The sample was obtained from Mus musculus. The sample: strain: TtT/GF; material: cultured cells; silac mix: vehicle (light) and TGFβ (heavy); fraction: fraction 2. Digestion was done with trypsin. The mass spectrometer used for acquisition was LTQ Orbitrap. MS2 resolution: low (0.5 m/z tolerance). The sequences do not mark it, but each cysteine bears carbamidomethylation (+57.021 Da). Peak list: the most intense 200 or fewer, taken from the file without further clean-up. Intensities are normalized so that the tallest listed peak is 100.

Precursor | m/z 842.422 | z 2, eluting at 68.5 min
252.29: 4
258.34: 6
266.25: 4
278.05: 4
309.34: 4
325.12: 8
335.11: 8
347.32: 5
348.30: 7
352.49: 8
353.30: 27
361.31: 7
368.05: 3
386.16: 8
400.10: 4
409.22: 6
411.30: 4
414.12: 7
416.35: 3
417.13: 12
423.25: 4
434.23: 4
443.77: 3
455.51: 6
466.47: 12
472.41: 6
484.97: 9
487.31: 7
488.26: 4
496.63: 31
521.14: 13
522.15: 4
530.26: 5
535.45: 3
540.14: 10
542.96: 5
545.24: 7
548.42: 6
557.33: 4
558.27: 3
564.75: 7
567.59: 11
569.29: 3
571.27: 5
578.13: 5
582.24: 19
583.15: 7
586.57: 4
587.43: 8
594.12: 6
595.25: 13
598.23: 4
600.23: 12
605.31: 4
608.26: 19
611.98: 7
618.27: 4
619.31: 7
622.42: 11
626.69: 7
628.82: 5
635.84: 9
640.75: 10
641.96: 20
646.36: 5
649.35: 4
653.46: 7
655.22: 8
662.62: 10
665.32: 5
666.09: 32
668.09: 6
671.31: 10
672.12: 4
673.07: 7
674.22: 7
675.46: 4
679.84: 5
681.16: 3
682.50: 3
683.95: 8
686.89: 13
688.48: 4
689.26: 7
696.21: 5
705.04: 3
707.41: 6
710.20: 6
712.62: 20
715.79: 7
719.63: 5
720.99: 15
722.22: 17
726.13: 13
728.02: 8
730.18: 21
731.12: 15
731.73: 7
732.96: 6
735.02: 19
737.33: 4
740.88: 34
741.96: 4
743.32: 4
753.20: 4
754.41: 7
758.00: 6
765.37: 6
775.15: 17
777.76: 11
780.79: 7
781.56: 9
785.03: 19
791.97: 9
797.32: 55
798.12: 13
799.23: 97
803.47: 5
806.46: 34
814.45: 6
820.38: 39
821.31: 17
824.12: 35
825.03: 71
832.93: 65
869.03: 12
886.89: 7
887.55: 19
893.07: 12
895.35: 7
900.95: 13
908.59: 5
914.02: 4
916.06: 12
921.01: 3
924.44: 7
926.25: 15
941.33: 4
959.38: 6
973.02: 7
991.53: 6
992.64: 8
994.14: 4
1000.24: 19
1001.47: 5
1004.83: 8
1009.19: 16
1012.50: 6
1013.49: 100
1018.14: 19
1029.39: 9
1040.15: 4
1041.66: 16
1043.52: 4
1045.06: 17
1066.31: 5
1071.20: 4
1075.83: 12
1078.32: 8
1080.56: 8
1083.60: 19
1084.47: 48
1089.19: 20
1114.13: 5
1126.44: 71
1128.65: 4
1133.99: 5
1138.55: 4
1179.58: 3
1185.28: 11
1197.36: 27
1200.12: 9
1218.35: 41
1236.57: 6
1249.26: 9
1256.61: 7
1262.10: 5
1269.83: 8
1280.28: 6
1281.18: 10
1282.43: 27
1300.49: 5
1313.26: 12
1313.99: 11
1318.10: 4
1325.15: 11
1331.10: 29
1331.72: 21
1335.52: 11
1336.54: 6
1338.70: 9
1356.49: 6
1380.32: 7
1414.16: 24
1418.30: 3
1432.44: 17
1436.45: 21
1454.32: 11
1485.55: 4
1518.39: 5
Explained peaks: y3 353.30, b5-H2O 582.24, y5 595.25, b5 600.23, y6 666.09, b6 671.31, b6 M+1 672.12, y14++ 791.97, y7 797.32, prec-H2O++ 832.93, y8 926.25, y9 1013.49, y10 1084.47, b10 1089.19, y11-H2O 1179.58, y11 1197.36, b11 1218.35, b12 1331.72, b13 1432.44, b14-H2O 1485.55
Potential peptides: {"TQEQLASEMAELTAR[+6.0201]": 0.99}
Bond coverage: 11 of 14 | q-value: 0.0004 | Protein: Moesin (Msn, P26041) | Taxon: Mus musculus | Observed mass: 1682.829 Da | Residues the ladder does not order: Q2-Q4, A14-R15